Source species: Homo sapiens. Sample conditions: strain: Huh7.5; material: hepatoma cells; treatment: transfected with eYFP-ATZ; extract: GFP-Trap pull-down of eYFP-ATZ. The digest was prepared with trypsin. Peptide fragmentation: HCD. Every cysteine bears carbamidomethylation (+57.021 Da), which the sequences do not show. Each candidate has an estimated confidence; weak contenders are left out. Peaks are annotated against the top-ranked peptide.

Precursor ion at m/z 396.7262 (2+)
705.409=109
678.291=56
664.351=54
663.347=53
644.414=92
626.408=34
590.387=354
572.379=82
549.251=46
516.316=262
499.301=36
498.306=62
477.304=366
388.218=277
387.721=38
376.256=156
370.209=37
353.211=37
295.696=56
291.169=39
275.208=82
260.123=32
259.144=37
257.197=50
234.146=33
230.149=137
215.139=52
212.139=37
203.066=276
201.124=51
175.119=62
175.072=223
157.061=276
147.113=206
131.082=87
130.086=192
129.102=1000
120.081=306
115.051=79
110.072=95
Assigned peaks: 147.113 is y1, 275.208 is y2, 376.256 is y3, 477.304 is y4, 590.387 is y5, 295.696 is y5++, 705.409 is y6, 353.211 is y6++, 203.066 is b2, 129.102 is y1-H2O, 130.086 is y1-NH3, 257.197 is y2-H2O, 230.149 is y4-H2O++, 572.379 is y5-H2O, 175.072 is a2, 387.721 is parent-H2O++, 215.139 is internal-LT
Top candidate: SDLTTKK
P(correct): 0.99
Modifications: none | Formula: C33H61N9O13 | Monoisotopic mass: 791.4389 Da | Bond coverage: 6 of 6 | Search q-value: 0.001